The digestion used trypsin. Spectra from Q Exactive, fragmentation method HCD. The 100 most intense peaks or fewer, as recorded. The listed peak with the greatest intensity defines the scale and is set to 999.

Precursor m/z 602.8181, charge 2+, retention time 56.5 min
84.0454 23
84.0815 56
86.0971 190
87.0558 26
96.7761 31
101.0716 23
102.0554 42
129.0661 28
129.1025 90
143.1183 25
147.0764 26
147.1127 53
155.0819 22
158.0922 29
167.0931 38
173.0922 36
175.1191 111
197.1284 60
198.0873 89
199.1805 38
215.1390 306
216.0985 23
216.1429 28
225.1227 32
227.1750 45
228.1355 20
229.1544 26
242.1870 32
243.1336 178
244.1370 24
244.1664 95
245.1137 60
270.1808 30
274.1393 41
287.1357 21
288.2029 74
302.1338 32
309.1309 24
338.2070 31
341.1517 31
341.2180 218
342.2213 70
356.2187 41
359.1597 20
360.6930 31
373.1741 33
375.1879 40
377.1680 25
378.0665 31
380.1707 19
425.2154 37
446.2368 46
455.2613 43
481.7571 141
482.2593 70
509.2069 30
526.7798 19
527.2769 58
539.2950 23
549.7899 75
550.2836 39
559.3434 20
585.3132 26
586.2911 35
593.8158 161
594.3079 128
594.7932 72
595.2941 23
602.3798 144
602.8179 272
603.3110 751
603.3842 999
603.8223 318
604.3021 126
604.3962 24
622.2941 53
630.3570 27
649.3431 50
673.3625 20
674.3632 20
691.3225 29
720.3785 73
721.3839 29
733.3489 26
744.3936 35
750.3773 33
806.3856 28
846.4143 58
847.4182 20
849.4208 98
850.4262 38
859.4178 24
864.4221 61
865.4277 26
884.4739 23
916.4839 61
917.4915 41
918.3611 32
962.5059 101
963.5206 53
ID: EILEAH[Carbamidomethyl]NPPK, 0.90
Mods: carbamidomethylation on H6 | Molecular formula: C53H85N15O17 | Theoretical neutral mass: 1203.6248 Da | Precursor mass error: -2.6 ppm | Backbone bonds with an ion: 8 of 9 | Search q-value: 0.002 | Measured neutral mass: 1203.622 Da | Residues whose order the peaks leave open: E1-I2
Interpreted peaks: Imm-E-H2O = 84.0454, Imm-K-NH3 = 84.0815, Imm-L/I = 86.0971, Imm-N = 87.0558, a_1 = 102.0554, y_1-H2O = 129.1025, y_1 = 147.1127, int IL-CO = 199.1805, a_2 = 215.1390, a_2 M+1 = 216.1429, b_2-H2O = 225.1227, int IL = 227.1750, b_2 = 243.1336, b_2 M+1 = 244.1370, y_2 = 244.1664, int H[Carbamidomethyl]N = 309.1309, b_3-H2O = 338.2070, y_3 = 341.2180, y_3 M+1 = 342.2213, b_3 = 356.2187, y_6++ = 360.6930, int AH[Carbamidomethyl]N = 380.1707, y_7++ = 425.2154, y_4 = 455.2613, y_8++ = 481.7571, y_8++ M+1 = 482.2593, int EAH[Carbamidomethyl]N = 509.2069, prec-H2O++ = 593.8158, prec-NH3++ = 594.3079, prec++ = 602.8179, y_5 = 649.3431, y_6 = 720.3785, y_6 M+1 = 721.3839, b_6 = 750.3773, b_7-H2O = 846.4143, b_7-H2O M+1 = 847.4182, y_7 = 849.4208, y_7 M+1 = 850.4262, b_7 = 864.4221, b_7 M+1 = 865.4277, y_8 = 962.5059